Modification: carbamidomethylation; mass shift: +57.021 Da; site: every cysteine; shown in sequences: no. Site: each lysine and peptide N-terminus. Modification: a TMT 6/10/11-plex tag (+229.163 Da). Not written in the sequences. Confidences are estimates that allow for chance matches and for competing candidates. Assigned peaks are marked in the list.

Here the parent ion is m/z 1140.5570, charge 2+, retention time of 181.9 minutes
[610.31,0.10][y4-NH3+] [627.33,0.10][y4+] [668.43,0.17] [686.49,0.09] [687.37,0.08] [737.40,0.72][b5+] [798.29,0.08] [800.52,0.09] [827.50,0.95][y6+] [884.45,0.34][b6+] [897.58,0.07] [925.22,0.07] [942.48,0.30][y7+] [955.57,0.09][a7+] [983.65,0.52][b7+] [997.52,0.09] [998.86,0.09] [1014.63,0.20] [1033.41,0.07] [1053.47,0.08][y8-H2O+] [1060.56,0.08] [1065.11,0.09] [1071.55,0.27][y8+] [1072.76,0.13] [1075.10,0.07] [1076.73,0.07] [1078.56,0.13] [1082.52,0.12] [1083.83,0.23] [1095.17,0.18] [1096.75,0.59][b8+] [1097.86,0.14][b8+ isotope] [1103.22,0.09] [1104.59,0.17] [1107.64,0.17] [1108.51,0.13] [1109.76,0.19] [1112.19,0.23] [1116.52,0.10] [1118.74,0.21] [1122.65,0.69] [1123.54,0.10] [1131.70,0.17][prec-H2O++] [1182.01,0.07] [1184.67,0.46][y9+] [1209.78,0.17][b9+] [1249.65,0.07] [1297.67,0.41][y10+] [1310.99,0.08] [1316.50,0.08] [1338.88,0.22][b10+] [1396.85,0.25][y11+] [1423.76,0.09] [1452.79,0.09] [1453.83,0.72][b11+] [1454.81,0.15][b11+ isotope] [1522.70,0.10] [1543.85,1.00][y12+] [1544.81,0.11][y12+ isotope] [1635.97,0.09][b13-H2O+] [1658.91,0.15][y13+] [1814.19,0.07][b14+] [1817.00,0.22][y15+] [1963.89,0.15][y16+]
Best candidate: SFGTDFVILEDSICYER (prob. 0.99)
Modified residues: only the fixed ones
Molecular formula: C99[13C]4H155N22[15N]O33S
Calculated mass: 2279.0983 Da
Precursor error: +0.5 ppm
Explained intensity: 64%
Bond coverage: 12 of 16
Organism: Mus musculus
Order not shown by the fragments: G3-T4, S12-I13, Y15-R17

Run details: This one is from Mus musculus. Recorded for this sample: strain: NIH3T3; material: cell lysate; extract: biotinylated 20(S)-hydroxycholesterol probe pulldown; method: TMT10plex labelling, real-time search. The proteins had been digested by trypsin. Fragmentation | CID. Fragment tolerance: 0.5 m/z.